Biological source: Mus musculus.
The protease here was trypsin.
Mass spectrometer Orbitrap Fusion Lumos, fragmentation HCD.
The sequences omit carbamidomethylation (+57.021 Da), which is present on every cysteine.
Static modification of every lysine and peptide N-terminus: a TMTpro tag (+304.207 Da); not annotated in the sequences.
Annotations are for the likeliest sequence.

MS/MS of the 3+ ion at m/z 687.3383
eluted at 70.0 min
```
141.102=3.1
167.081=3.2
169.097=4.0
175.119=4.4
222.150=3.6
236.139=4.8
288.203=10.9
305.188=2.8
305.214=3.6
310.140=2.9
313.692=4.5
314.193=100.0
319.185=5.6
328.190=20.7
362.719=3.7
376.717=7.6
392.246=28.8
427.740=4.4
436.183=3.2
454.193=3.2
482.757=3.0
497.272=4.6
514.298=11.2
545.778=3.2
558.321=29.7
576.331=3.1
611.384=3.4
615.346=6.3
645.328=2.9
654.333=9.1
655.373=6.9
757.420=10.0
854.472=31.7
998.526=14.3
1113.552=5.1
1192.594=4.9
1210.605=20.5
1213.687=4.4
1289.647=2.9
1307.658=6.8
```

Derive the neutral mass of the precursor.
Mass (neutral) 2058.993 Da, computed as (m/z − 1.00728) × 3.

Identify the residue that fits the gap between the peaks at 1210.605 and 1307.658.
Subtraction gives 97.053, which matches the residue mass of proline (P) (97.053).

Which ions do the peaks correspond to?
854.472 is y8, 558.321 is b3-H3PO4, 392.246 is b1, 1210.605 is y12, 998.526 is y10, 514.298 is y4, 288.203 is y2, 757.420 is y7, 654.333 is y13^2, 655.373 is b4-H3PO4, 1307.658 is y13, 615.346 is y5, 1113.552 is y11, 1192.594 is y12-H2O, 497.272 is y4-NH3, 427.740 is y8^2, 175.119 is y1, 169.097 is int PA, 305.214 is intact tag, 454.193 is int PPDGS, 141.102 is int PA-CO, 645.328 is y13-H2O^2, 1289.647 is y13-H2O, 310.140 is int PPD

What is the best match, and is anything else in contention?
SPS(+79.97)PPPDGSPAATPEIR [0.98]

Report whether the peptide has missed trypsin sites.
No site was missed.

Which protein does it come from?
Myc box-dependent-interacting protein 1 (Bin1, O08539), residues 296 to 312.

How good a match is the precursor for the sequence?
The calculated value is m/z 687.3389, and the resulting error is -0.8 ppm.